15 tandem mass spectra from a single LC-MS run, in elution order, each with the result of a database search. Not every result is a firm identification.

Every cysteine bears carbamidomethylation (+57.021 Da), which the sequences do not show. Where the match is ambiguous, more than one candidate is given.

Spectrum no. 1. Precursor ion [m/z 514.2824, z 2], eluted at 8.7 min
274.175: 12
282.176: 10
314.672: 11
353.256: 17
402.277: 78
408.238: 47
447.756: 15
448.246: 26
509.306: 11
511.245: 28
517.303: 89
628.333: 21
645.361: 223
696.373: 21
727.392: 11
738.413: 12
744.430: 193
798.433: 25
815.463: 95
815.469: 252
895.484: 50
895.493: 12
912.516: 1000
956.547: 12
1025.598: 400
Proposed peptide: DPGLQQTLR - 0.70; else something else - 0.30
Neutral mass: 1026.550 Da
Fragment ions: y4 (517.303), y5 (645.361), y7 (815.469), y7++ (408.238), y8 (912.516), b5 (511.245), y5-NH3 (628.333), y5-NH3++ (314.672), y7-NH3 (798.433), y8-NH3 (895.493), y8-H2O++ (447.756), y8-NH3++ (448.246)
Another precursor seems to contribute: IPAVQDKVR/2 at m/z 513.30, with b3 (282.176), y3 (402.277), b5 (509.306), y6 (744.430), y7 (815.463)

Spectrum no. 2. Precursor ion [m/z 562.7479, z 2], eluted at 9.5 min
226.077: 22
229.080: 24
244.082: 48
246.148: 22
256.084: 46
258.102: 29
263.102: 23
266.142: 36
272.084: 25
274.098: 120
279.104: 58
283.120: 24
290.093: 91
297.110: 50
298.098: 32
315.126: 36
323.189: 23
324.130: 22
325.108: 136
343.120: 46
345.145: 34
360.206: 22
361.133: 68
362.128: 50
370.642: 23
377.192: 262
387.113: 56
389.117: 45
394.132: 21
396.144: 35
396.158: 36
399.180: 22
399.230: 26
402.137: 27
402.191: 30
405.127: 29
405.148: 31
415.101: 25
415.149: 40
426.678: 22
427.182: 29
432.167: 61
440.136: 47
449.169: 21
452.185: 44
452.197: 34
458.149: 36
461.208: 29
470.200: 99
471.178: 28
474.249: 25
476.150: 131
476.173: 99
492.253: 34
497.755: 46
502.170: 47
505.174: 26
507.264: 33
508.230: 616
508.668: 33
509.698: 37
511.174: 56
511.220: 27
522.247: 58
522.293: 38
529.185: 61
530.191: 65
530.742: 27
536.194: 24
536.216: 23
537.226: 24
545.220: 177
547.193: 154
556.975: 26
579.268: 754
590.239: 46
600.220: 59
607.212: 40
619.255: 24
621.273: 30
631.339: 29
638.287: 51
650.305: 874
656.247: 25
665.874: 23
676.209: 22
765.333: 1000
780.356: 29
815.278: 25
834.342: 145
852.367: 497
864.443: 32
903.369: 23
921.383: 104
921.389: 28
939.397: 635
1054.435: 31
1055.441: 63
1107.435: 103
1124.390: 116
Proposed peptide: no reliable match
Neutral mass: 1123.481 Da

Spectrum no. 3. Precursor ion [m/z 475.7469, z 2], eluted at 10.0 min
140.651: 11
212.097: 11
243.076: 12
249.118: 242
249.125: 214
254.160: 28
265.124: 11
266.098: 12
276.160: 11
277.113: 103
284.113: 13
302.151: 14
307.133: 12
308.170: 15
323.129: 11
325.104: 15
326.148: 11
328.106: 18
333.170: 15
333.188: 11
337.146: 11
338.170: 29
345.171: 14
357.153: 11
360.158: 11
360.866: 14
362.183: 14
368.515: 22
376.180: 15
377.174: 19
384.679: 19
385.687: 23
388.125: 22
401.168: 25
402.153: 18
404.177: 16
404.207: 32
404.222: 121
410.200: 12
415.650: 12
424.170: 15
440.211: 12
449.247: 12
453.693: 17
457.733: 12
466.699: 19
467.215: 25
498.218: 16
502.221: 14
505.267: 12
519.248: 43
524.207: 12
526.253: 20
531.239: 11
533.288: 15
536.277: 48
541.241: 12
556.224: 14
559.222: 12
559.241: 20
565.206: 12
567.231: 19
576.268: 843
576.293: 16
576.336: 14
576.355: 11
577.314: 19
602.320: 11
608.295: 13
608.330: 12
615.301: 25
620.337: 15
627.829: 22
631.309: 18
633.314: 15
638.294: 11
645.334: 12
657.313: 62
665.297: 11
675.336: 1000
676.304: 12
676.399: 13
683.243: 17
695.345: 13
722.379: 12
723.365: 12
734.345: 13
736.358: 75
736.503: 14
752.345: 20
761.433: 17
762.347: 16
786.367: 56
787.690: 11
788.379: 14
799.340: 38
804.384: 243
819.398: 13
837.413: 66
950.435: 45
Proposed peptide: no reliable match
Neutral mass: 949.479 Da

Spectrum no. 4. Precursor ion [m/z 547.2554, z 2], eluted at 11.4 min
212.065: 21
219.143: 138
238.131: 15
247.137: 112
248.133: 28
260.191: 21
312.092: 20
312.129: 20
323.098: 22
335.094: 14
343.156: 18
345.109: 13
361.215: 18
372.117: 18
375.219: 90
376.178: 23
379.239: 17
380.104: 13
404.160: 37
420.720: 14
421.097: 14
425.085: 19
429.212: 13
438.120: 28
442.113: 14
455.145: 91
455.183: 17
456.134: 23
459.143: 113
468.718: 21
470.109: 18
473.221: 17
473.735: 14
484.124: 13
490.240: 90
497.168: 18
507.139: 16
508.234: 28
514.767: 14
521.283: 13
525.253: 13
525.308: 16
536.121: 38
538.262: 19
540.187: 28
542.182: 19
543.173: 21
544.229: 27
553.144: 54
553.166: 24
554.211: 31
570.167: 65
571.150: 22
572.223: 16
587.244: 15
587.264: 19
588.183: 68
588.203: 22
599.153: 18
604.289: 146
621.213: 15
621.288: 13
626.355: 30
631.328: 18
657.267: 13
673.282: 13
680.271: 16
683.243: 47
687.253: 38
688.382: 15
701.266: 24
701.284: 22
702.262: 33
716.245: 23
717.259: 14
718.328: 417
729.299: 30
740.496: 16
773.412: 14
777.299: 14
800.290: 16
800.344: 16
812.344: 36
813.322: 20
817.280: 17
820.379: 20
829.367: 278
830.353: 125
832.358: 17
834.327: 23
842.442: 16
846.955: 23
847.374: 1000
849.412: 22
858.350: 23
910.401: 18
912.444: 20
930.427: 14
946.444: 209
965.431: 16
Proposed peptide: FVENNDDLK - 0.98
Mass error: -11.4 ppm
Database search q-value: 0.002
Neutral mass: 1092.496 Da
Stretches of unproven order: L8-K9
Fragment ions: y2 (260.191), y3 (375.219), y4 (490.240), y5 (604.289), y6 (718.328), y7 (847.374), y8 (946.444), y8++ (473.735), b3 (376.178), b7 (834.327), y4-NH3 (473.221), y5-NH3 (587.264), y7-H2O (829.367), y7-NH3 (830.353), b5-NH3 (587.244), b6-H2O (701.284), b6-NH3 (702.262), b7-NH3 (817.280), precursor-H2O++ (538.262), NNDD internal (459.143)

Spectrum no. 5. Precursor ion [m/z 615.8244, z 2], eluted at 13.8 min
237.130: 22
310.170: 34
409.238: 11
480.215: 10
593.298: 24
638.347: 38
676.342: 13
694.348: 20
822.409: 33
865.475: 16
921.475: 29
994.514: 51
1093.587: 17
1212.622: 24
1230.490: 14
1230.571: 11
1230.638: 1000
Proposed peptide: GVSVDVHQVYK - 0.70; else something else - 0.30
Neutral mass: 1229.634 Da
Fragment ions: y2 (310.170), y3 (409.238), b7 (694.348), b8 (822.409), b9 (921.475), b7-H2O (676.342), precursor (1230.638)

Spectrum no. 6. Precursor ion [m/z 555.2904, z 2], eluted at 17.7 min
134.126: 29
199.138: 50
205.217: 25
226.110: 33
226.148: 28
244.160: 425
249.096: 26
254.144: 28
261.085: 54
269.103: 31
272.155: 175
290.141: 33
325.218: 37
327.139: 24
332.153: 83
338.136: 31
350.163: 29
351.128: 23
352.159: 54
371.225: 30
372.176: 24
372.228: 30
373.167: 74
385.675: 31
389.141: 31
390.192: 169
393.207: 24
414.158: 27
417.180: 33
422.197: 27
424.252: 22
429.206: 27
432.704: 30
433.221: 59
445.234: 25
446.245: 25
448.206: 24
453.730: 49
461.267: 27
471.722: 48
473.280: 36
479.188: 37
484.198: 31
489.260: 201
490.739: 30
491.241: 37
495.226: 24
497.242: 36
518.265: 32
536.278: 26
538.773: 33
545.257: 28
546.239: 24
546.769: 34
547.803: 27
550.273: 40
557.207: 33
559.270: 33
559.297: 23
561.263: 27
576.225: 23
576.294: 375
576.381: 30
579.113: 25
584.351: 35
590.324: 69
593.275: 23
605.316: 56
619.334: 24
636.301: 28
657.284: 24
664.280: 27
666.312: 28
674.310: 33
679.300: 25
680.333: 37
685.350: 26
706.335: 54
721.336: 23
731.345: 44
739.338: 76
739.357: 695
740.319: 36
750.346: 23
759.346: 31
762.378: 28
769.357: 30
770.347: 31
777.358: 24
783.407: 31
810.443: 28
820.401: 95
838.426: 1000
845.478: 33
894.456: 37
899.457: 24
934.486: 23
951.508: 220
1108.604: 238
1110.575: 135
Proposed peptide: none found
Neutral mass: 1108.566 Da

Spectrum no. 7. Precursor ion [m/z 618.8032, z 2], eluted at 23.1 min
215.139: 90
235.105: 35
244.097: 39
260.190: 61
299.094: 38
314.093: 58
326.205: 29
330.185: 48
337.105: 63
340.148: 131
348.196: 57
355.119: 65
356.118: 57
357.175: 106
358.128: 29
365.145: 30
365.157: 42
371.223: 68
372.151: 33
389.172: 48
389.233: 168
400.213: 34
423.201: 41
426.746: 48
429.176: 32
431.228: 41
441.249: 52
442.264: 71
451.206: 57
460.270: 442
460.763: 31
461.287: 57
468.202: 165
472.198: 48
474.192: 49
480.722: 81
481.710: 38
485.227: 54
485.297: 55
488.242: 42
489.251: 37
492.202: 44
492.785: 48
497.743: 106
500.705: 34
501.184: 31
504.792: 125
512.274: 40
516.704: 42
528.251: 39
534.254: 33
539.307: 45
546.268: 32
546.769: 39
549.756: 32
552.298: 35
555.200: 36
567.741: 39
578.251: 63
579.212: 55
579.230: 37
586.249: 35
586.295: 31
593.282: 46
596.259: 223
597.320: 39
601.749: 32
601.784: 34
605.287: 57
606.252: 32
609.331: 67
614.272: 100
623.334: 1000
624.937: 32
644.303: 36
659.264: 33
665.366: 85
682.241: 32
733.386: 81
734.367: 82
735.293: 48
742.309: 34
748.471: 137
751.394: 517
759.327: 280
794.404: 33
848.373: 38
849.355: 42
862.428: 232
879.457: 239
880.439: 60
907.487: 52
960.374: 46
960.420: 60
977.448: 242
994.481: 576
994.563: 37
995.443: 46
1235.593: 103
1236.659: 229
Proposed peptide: ELDQQYAEIK - 0.98
Mass error: -9.3 ppm
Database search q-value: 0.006
Neutral mass: 1235.592 Da
Stretches of unproven order: E1-L2, I9-K10
Fragment ions: y2 (260.190), y3 (389.233), y4 (460.270), y5 (623.334), y6 (751.394), y7 (879.457), y8 (994.481), y8++ (497.743), b5 (614.272), b7 (848.373), y3-H2O (371.223), y4-H2O (442.264), y6-H2O (733.386), y6-NH3 (734.367), y7-NH3 (862.428), y7-H2O++ (431.228), y8-NH3 (977.448), b3-H2O (340.148), b4-H2O (468.202), b5-H2O (596.259), b6-H2O (759.327), b8-NH3 (960.374), a2 (215.139), YA internal (235.105), LDQ internal (357.175), DQQ internal (372.151)

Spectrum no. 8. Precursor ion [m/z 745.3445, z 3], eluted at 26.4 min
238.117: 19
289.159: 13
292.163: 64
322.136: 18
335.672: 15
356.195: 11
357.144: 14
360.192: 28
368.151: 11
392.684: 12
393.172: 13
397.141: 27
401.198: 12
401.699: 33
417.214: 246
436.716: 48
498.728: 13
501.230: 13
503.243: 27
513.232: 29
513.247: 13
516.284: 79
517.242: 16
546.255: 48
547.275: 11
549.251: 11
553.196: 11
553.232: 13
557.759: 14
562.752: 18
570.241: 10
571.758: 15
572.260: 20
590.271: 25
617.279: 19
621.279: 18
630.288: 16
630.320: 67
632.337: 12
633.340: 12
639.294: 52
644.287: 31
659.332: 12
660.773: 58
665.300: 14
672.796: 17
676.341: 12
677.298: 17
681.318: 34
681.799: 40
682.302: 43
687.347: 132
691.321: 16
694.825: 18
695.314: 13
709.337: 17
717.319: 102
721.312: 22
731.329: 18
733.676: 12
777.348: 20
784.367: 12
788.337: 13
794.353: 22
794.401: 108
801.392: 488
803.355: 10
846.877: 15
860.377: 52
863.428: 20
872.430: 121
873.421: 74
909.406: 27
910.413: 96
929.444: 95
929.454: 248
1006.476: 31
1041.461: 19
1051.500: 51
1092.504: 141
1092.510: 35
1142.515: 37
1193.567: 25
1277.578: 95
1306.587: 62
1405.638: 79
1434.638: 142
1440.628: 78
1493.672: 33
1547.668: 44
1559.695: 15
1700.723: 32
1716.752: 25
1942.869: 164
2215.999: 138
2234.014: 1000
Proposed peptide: no peptide assigned
Neutral mass: 2233.012 Da

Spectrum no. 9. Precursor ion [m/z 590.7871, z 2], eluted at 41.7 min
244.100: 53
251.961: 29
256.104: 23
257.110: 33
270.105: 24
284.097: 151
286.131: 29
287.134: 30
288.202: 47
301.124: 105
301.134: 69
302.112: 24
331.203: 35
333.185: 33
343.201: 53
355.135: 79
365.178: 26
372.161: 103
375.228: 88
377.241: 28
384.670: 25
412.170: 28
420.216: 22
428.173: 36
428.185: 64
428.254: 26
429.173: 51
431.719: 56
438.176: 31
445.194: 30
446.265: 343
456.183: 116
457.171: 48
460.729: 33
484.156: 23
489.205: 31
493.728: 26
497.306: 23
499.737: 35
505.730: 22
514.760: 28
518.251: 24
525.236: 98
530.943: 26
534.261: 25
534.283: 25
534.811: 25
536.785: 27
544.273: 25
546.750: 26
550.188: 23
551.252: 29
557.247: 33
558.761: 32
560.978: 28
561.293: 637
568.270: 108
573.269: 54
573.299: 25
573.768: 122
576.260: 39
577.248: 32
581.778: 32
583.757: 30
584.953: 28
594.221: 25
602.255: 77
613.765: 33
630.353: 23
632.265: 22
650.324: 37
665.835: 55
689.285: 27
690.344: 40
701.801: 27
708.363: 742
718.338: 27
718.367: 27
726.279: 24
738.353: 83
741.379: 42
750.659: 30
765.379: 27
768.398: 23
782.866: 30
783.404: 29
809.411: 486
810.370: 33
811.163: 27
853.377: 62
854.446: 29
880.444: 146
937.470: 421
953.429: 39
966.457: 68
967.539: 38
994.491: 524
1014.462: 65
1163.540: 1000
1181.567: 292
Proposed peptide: no reliable match
Neutral mass: 1179.560 Da

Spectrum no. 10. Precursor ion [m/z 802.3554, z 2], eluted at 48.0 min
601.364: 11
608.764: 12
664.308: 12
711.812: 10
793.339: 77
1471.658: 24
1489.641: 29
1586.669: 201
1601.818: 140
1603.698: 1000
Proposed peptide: no peptide assigned
Neutral mass: 1602.696 Da

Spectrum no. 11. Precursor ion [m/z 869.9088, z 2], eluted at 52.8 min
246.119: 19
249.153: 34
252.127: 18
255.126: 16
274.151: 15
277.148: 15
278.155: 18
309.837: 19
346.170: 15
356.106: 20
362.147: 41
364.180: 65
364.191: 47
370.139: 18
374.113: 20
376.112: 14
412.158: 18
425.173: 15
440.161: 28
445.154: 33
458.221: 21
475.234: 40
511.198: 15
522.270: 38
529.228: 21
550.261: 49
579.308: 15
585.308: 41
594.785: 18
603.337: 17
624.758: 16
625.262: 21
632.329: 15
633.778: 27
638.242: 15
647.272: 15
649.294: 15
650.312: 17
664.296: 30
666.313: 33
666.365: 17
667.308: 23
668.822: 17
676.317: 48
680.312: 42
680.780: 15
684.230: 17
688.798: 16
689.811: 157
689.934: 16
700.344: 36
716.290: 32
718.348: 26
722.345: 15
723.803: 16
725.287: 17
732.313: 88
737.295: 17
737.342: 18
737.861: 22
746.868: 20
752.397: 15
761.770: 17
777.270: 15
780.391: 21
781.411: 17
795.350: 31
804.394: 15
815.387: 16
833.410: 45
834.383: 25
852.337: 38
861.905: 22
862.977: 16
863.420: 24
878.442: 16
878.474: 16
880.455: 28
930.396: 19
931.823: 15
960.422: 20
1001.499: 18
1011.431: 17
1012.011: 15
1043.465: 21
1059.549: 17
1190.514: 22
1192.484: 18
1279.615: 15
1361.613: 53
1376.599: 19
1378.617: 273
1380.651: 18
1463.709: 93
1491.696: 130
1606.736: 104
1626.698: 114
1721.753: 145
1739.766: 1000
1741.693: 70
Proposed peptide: no reliable match
Neutral mass: 1737.803 Da

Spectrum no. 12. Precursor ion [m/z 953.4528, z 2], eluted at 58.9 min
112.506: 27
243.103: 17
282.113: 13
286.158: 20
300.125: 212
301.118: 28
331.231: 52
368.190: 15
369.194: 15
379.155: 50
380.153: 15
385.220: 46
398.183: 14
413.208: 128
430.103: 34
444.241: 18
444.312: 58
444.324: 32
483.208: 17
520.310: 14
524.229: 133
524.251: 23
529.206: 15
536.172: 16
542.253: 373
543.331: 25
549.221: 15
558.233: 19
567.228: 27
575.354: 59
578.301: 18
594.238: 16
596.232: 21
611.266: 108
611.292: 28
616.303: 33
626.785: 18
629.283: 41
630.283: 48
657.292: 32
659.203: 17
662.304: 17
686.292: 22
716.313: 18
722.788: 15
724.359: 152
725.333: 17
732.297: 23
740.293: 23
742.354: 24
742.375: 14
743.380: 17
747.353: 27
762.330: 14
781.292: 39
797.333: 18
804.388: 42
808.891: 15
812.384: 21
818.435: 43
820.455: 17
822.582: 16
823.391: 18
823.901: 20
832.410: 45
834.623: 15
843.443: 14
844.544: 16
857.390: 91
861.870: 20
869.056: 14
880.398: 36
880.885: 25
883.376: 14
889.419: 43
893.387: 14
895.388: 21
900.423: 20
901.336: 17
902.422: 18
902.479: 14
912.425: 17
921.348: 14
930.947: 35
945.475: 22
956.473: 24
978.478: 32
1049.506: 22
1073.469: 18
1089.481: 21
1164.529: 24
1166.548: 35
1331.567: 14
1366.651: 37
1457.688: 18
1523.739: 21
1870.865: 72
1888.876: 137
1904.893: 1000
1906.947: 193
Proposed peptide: no peptide assigned
Neutral mass: 1904.891 Da

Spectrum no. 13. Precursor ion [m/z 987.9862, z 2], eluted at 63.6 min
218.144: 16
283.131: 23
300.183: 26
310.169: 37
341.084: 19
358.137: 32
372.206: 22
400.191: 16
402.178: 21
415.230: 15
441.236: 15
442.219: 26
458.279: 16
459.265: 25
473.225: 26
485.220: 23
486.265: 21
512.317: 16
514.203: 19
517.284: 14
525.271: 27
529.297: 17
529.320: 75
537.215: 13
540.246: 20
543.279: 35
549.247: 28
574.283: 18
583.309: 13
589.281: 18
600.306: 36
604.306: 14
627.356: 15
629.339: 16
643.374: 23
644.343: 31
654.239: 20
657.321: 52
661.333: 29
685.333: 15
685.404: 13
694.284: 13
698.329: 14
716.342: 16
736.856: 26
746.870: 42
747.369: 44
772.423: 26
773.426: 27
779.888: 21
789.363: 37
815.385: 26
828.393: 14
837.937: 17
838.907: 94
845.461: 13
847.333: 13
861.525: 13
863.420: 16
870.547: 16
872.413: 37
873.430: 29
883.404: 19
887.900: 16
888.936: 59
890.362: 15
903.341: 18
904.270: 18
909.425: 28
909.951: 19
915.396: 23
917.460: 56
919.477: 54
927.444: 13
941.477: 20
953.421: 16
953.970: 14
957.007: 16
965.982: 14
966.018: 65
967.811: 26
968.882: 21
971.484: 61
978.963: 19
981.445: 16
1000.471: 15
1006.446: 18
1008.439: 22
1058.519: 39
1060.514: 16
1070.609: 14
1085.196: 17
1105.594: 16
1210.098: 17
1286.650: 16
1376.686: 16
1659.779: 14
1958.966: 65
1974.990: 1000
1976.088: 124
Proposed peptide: AAGLTEFQVSVGQVDYYK - 0.70; else something else - 0.30
Neutral mass: 1973.958 Da
Fragment ions: y6 (815.385), y7 (872.413), y8 (971.484), y9 (1058.519), b6 (543.279), b9 (917.460), b6-H2O (525.271), precursor (1974.990)

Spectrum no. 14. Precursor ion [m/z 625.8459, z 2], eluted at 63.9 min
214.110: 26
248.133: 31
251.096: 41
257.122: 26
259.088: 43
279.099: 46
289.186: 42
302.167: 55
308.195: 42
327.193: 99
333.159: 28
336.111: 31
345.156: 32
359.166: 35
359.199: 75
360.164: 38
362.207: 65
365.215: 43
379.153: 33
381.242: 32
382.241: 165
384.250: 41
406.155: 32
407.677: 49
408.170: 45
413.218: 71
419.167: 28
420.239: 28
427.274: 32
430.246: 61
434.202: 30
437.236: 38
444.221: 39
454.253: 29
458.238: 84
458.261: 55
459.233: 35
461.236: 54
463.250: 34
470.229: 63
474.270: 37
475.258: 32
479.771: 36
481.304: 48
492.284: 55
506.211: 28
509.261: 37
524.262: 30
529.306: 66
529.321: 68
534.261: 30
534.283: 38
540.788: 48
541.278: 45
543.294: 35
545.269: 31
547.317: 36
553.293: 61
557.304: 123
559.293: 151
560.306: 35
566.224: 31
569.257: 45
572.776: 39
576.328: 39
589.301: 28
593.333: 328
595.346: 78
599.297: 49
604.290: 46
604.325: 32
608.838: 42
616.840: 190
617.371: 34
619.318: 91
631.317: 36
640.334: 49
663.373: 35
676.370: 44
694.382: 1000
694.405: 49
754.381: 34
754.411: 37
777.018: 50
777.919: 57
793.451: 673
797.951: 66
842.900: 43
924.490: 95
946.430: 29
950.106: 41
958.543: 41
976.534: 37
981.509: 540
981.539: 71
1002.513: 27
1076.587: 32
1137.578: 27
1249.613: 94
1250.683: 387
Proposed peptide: LGVGMVTTFIGR - 0.99
Mass error: -6.4 ppm
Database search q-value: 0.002
Neutral mass: 1249.677 Da
Stretches of unproven order: F9-G11
Fragment ions: y4 (492.284), y5 (593.333), y6 (694.382), y7 (793.451), y8 (924.490), y9 (981.509), y10++ (540.788), y11 (1137.578), b4 (327.193), b5 (458.238), b6 (557.304), b11 (1076.587), y4-NH3 (475.258), y6-H2O (676.370), y11-H2O++ (560.306), b7-H2O (640.334), a5 (430.246), precursor-H2O++ (616.840), precursor (1250.683), VTT internal (302.167), GVGM internal (345.156), TTFI internal (463.250)

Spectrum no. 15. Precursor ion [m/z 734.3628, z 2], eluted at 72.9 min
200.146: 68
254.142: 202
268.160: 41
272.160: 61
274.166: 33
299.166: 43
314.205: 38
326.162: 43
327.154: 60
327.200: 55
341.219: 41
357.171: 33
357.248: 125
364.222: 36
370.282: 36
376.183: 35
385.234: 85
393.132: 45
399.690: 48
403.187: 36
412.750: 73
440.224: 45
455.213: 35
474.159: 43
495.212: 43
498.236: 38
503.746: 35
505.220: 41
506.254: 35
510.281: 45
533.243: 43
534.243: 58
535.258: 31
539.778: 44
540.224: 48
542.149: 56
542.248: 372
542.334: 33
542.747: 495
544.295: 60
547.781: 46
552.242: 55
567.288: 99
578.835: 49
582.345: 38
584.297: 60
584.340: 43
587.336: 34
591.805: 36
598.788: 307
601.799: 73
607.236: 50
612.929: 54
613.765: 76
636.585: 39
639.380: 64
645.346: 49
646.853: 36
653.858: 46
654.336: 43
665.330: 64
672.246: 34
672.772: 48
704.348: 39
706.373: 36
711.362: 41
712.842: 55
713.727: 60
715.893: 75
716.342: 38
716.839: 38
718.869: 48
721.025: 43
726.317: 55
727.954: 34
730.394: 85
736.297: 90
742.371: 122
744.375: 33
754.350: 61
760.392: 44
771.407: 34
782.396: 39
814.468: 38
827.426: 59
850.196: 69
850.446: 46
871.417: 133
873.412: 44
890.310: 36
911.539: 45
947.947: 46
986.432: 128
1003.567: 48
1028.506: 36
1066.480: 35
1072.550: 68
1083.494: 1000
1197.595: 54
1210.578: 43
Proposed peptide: unassigned
Neutral mass: 1466.711 Da

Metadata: Peptides were produced with trypsin as the protease.